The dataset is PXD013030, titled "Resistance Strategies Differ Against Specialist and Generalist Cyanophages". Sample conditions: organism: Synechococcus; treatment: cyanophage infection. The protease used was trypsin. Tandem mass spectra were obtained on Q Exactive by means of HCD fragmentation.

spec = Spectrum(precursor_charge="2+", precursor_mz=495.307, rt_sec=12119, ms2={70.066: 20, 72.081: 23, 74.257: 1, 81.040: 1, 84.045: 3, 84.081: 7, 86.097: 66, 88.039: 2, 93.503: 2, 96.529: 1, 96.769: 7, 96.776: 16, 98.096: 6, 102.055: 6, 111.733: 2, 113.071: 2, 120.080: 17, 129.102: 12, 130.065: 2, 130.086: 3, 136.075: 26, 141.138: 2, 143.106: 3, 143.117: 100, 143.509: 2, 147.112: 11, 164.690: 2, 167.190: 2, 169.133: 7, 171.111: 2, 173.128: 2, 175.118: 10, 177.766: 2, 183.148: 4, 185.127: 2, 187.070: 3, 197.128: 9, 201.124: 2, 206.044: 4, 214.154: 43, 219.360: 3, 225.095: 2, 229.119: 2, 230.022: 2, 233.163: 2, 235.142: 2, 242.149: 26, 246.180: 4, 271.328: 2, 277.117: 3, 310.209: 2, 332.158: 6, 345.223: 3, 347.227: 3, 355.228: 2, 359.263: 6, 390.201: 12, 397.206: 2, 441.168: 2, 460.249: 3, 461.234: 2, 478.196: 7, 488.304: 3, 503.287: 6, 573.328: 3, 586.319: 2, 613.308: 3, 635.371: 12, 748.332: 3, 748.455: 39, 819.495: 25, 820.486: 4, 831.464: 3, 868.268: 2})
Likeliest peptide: [Carbamidomethyl]-LALFELVK
Certainty: 85%
Modifications: carbamidomethylation on the N-terminus; Molecular formula: C48H80N10O12; Monoisotopic mass: 988.5957 Da; Share of listed intensity explained: 68%; Bonds covered: 7 of 7; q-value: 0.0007; Precursor neutral mass: 988.599 Da; Order not shown by the fragments: none
Peak identities:
- V immonium, 72.081
- E-18 immonium, 84.045
- K-17 immonium, 84.081
- L/I immonium, 86.097
- E immonium, 102.055
- F immonium, 120.080
- y1-18, 129.102
- y1-17, 130.086
- a1, 143.117
- y1, 147.112
- b1, 171.111
- AL internal, 185.127
- a2, 214.154
- b2, 242.149
- y2, 246.180
- FE internal, 277.117
- b3, 355.228
- y3, 359.263
- LFE internal, 390.201
- ALFE internal, 461.234
- y4, 488.304
- LFEL internal, 503.287
- y5, 635.371
- y6, 748.455
- y7, 819.495